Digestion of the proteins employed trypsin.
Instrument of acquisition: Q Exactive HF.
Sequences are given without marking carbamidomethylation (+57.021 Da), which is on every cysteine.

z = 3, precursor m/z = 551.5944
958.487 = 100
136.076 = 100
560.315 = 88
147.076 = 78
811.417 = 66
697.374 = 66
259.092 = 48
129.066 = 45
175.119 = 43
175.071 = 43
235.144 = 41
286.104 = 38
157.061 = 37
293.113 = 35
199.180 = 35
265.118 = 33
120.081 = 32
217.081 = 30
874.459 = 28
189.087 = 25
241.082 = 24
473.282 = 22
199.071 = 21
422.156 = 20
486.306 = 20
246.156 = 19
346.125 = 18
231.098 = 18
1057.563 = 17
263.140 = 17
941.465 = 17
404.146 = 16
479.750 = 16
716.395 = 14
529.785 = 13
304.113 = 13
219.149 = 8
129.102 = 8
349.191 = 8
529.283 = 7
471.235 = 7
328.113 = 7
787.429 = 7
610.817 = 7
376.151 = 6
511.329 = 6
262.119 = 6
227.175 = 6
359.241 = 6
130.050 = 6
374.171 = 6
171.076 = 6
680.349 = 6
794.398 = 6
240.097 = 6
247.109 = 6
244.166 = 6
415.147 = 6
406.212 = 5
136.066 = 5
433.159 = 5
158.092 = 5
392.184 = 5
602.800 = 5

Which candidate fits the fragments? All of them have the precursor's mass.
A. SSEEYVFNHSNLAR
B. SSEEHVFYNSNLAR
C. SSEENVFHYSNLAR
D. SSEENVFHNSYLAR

Which one? A, SSEEYVFNHSNLAR. For the b and y ions, the match counts are 17 for A, 9 for B, 9 for C and 7 for D.

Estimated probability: 0.99
Fragment assignments: imm F = 120.081 | imm Y = 136.076 | a_2 = 147.076 | b_2-H2O = 157.061 | y_1-NH3 = 158.092 | b_2 = 175.071 | y_1 = 175.119 | SE-CO internal = 189.087 | SE-H2O internal = 199.071 | SE internal = 217.081 | EE-CO internal = 231.098 | YV-CO internal = 235.144 | EE-H2O internal = 241.082 | y_2 = 246.156 | EE internal = 259.092 | FN internal = 262.119 | YV internal = 263.140 | EY-CO internal = 265.118 | b_3-H2O = 286.104 | EY internal = 293.113 | b_3 = 304.113 | SEE-H2O internal = 328.113 | SEE internal = 346.125 | y_6^2 = 349.191 | y_3 = 359.241 | EYV-H2O internal = 374.171 | EYV internal = 392.184 | EEY-H2O internal = 404.146 | y_7^2 = 406.212 | b_4-H2O = 415.147 | EEY internal = 422.156 | b_4 = 433.159 | y_8-NH3^2 = 471.235 | y_4 = 473.282 | y_8^2 = 479.750 | y_9^2 = 529.283 | y_5 = 560.315 | y_10^2 = 610.817 | y_6-NH3 = 680.349 | y_6 = 697.374 | y_7-NH3 = 794.398 | y_7 = 811.417 | y_8-NH3 = 941.465 | y_8 = 958.487 | y_9 = 1057.563
Probable co-eluting peptide: LLSATEPTLR (2+, m/z 550.82): b_2 = 227.175 | y_4 = 486.306 | y_6 = 716.395 | y_7 = 787.429 | y_8 = 874.459